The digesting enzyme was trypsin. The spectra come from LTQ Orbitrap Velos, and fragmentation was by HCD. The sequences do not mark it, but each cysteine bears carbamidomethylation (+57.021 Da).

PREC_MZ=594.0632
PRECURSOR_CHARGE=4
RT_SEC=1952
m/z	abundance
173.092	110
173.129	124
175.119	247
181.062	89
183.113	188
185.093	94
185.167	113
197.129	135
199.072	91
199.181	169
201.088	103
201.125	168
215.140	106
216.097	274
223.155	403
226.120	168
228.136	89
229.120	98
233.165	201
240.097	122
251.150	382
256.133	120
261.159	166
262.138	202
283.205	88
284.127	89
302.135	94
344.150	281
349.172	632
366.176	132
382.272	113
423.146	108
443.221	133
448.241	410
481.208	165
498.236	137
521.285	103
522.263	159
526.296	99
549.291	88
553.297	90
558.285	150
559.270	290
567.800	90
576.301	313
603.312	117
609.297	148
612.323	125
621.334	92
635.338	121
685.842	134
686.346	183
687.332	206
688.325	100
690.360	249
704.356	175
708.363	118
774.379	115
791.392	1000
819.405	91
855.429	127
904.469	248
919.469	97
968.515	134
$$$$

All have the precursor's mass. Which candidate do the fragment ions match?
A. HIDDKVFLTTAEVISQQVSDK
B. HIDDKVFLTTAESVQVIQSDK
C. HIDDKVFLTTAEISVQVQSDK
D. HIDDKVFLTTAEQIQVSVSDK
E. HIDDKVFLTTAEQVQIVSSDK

The answer is HIDDKVFLTTAEVISQQVSDK, option A. Totals of matched b and y ions: 16 for A, 11 for B, 13 for C, 12 for D and 11 for E.

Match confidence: 0.99
Interpreted peaks: 173.092 [internal TA], 173.129 [internal IS-CO], 183.113 [internal IS-H2O], 197.129 [internal LT-H2O], 201.088 [internal AE], 201.125 [internal IS], 215.140 [internal LT], 216.097 [internal SQ], 223.155 [a2], 229.120 [internal ID], 233.165 [internal FL-CO], 251.150 [b2], 261.159 [internal FL], 262.138 [y2], 302.135 [internal TAE], 349.172 [y3], 366.176 [b3], 443.221 [internal SQQV], 448.241 [y4], 481.208 [b4], 558.285 [y5-H2O], 559.270 [y5-NH3], 576.301 [y5], 609.297 [b5], 612.323 [b11-H2O++], 621.334 [b11++], 685.842 [b12++], 686.346 [y6-H2O], 687.332 [y6-NH3], 690.360 [b6-H2O], 704.356 [y6], 708.363 [b6], 791.392 [y7], 855.429 [b7], 904.469 [y8], 968.515 [b8]